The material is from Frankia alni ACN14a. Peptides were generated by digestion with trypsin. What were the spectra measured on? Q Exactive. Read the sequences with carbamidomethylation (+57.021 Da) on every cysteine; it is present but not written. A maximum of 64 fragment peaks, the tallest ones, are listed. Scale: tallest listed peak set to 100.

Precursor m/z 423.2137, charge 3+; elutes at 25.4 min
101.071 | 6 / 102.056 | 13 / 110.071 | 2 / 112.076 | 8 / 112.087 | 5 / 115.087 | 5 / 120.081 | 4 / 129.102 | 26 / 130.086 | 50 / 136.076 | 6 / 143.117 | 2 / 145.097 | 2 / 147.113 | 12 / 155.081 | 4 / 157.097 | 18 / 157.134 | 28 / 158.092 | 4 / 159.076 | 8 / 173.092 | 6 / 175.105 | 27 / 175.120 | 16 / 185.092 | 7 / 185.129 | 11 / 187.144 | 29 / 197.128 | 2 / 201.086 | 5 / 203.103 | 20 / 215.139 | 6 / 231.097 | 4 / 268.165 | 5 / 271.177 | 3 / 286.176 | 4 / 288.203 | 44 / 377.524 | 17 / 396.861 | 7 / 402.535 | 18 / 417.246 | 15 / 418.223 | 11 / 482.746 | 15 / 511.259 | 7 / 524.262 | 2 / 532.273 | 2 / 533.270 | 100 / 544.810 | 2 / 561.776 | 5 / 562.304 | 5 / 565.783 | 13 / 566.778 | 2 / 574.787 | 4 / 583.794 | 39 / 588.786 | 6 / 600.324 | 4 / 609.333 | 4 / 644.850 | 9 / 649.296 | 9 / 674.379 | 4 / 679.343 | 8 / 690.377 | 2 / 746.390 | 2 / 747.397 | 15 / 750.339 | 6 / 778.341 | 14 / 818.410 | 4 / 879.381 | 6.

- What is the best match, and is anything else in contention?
  TTTERFDELR
Assignment confidence: 99%

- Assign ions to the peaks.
  y8^2+ 533.270; y2 288.203; y9^2+ 583.794; b2 203.103; y1 175.120; y7^2+ 482.746; y3 417.246; E immonium 102.056; y6^2+ 418.223; y5 679.343; b2-H2O 185.092; R-NH3 immonium 112.087; y1-NH3 158.092; y6-NH3 818.410; y9-H2O^2+ 574.787; internal TE 231.097; F immonium 120.081; y2-NH3 271.177; y8-H2O^2+ 524.262; y4 532.273

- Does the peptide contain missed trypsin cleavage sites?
  1, after R5.

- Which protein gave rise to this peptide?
  Divalent cation tolerance protein (FRAAL2149, Q0RNT8), residues 64 to 73.

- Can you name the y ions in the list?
  y1, y2, y3, y4, y5, y6, y7, y8 and y9.